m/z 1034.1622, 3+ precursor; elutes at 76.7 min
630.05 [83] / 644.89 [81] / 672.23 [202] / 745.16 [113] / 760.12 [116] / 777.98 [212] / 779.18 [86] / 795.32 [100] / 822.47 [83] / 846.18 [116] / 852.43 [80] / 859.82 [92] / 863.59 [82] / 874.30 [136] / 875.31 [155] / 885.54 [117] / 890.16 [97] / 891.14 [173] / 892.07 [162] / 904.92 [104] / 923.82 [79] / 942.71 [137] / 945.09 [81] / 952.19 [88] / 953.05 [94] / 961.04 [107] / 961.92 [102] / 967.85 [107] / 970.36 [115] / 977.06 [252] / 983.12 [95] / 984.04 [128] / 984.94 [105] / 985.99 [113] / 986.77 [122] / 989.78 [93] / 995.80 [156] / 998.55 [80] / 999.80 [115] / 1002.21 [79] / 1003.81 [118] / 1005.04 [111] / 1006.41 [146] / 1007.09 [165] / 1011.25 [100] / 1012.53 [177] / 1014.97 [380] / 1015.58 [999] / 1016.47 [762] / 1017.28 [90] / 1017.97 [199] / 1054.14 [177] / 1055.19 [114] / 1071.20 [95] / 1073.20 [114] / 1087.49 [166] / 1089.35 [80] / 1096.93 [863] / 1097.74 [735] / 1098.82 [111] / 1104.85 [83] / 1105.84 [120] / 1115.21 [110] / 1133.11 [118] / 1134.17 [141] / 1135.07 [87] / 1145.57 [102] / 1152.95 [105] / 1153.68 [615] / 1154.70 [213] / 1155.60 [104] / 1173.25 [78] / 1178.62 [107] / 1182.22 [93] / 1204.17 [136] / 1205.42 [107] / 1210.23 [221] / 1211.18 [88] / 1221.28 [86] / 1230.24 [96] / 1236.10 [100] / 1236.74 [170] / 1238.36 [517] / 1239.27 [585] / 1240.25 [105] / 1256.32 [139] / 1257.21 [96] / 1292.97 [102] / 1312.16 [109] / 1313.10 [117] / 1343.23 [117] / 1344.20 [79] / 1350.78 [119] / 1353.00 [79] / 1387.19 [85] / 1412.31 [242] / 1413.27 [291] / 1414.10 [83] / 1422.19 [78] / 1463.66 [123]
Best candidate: LYSNFGLLYPYGHEELAVC[+57.0215]EDIDQVR (prob. 99%)
Formula: C140H206N34O44S | Error: -0.0 ppm | Cleavages seen: 11 of 25 | Neutral mass: 3099.465 Da | Order taken from the database: L1-N4, P10-Y11, G12-C19, I22-V25
Peak annotations: [(1015.58, "y17++"), (1096.93, "y18++"), (1153.68, "y19++"), (1238.36, "y21++"), (1210.23, "y20++"), (874.30, "y7+"), (1463.66, "b25++"), (885.54, "y15++"), (1312.16, "y22++"), (1178.62, "b20++"), (1236.10, "b21++"), (795.32, "b7+")]

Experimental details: The proteins were cleaved with trypsin. Peptide fragmentation: CID. Low-resolution MS/MS; allow 0.5 m/z on fragment masses.